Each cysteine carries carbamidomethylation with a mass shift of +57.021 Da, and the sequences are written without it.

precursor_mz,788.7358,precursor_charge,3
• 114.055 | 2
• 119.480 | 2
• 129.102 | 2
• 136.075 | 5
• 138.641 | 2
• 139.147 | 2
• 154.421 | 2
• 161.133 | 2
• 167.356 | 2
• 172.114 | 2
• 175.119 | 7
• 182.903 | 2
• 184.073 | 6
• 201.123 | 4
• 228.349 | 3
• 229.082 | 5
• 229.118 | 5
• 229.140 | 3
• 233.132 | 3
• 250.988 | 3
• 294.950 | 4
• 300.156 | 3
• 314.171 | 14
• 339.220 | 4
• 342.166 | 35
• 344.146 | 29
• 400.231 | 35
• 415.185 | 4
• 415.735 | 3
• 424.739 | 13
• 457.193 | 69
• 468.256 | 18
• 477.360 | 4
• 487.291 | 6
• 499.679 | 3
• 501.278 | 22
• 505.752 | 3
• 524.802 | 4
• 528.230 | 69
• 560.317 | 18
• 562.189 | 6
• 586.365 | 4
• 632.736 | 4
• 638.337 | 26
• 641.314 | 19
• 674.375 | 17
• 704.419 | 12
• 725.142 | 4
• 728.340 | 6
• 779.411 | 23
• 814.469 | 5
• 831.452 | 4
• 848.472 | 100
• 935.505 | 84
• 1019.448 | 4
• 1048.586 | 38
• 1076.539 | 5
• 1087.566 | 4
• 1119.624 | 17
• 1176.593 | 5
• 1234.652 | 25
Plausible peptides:
- (+42.01)-KGVEFPMADLDALSPIHTPQR: confident, 99%
Elemental formula: C105H166N28O32S | Mass error: -3.7 ppm | Bond coverage: 10 of 20 | Protein: TOM1-like protein 2 (TOM1L2, Q6ZVM7) | Residues: 147-167 | Protein's organism: Homo sapiens | Precursor neutral mass: 2363.186 Da
Peak assignments: y1 at 175.119; int. LS at 201.123; int. VE at 229.118; int. ADL at 300.156; int. DLD at 344.146; y3 at 400.231; int. ADLD at 415.185; y7-H2O++ at 415.735; y7++ at 424.739; y8++ at 468.256; y4 at 501.278; y9++ at 524.802; y10++ at 560.317; y5 at 638.337; y12++ at 674.375; y7-NH3 at 831.452; y7 at 848.472; y8 at 935.505; y9 at 1048.586; y10 at 1119.624; y11 at 1234.652

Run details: Sample origin: Homo sapiens. Digested with trypsin. Fragmented using HCD.